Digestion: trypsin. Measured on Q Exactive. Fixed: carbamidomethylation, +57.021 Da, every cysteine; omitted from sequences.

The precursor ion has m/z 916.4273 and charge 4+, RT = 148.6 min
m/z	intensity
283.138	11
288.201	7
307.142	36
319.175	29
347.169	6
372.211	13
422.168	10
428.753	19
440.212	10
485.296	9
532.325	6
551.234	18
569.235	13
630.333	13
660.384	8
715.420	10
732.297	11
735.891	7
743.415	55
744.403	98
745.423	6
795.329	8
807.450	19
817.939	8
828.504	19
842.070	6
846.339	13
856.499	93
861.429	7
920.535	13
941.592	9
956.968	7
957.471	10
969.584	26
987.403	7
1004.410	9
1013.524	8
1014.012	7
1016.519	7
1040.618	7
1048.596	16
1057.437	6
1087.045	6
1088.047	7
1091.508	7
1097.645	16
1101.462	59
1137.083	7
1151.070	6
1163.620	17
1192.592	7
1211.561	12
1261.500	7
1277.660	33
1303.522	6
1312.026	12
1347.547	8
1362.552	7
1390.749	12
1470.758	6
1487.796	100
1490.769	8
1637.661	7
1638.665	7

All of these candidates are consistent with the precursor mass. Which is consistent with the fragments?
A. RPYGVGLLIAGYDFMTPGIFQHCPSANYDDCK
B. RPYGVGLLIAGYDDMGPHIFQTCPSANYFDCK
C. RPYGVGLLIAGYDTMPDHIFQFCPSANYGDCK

Answer: B
Compare the matched b and y ions: 13 for A, 25 for B and 13 for C.

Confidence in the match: 0.99
Annotated peaks: 307.142: y2 | 372.211: b7^2 | 422.168: y3 | 428.753: b8^2 | 485.296: b9^2 | 551.234: y9^2 | 569.235: y4 | 630.333: b6 | 715.420: a7 | 732.297: y5 | 743.415: b7 | 828.504: a8 | 846.339: y6 | 856.499: b8 | 941.592: a9 | 956.968: b18^2 | 957.471: b18^2 isotope | 969.584: b9 | 1004.410: y8 | 1040.618: b10 | 1087.045: b20^2 | 1097.645: b11 | 1101.462: y9 | 1151.070: b21^2 | 1192.592: b22-H2O^2 | 1261.500: y10 | 1303.522: y22-NH3^2 | 1312.026: y22^2 | 1347.547: y23^2 | 1490.769: b14 | 1637.661: y13 | 1638.665: y13 isotope